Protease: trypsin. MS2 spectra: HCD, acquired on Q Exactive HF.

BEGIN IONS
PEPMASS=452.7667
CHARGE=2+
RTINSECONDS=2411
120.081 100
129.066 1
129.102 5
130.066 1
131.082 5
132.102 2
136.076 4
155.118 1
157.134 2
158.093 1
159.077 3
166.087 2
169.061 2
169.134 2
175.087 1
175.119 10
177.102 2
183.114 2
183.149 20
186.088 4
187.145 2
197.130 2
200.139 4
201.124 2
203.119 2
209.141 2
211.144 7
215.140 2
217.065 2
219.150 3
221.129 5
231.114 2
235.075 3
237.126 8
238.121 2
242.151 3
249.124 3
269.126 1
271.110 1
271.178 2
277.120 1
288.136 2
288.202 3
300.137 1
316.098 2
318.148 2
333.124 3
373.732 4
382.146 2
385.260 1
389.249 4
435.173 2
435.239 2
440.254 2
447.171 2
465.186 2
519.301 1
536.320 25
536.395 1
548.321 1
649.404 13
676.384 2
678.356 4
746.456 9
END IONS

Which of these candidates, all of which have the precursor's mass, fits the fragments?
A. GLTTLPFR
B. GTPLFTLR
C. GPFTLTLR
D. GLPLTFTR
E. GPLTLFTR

Candidate B, GTPLFTLR.

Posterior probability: 99%
Peak assignments:
imm F	120.081
a2	131.082
y1-NH3	158.093
b2	159.077
y1	175.119
int(PL-CO)	183.149
int(TL-CO)	187.145
int(TL-H2O)	197.130
int(PL)	211.144
int(TL)	215.140
int(FT-CO)	221.129
int(FT-H2O)	231.114
b3-H2O	238.121
int(FT)	249.124
y2-NH3	271.178
y2	288.202
y6²⁺	373.732
y3	389.249
y4	536.320
y5	649.404
y6	746.456